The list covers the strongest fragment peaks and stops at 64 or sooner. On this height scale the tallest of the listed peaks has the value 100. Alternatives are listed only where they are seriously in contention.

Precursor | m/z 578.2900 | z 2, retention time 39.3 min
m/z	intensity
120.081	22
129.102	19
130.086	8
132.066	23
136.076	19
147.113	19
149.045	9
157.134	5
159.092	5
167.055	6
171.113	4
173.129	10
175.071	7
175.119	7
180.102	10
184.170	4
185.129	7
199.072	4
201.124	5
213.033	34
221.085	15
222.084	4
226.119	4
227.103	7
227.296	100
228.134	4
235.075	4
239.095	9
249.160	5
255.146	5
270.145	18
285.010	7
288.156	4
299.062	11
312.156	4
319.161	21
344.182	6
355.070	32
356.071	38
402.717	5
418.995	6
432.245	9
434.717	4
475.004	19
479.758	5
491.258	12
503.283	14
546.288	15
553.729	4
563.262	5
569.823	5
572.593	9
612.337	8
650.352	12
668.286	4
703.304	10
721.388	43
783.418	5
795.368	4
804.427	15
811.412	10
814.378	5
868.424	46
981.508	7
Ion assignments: 147.113 y1 +K, 319.161 y3 +GN(deam), 432.245 y4 +I, 503.283 y5 +A, 650.352 y6 +F, 721.388 y7 +A, 868.424 y8 +M(ox), 434.717 y8²⁺, 981.508 y9 +I, 491.258 y9²⁺, 175.071 b2 +SS, 288.156 b3 +I, 129.102 y1-H2O, 130.086 y1-NH3, 804.427 y8-CH4SO, 402.717 y8-CH4SO²⁺, 270.145 b3-H2O, 546.288 prec-CH4SO²⁺, 120.081 immonium F
Leading candidate: SSIM(ox)AFAIGN(deam)K
Assignment confidence: 98%
PTMs: oxidation on M4 and deamidation on N10
Monoisotopic mass: 1154.5642 Da
Precursor error: +1.1 ppm
Stretches of unproven order: G9-N10

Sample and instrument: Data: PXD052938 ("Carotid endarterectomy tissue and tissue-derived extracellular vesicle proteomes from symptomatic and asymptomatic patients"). Source species: Homo sapiens. Protein cleavage by trypsin. For these measurements the instrument was Orbitrap Exploris 480 and fragmentation was done by HCD.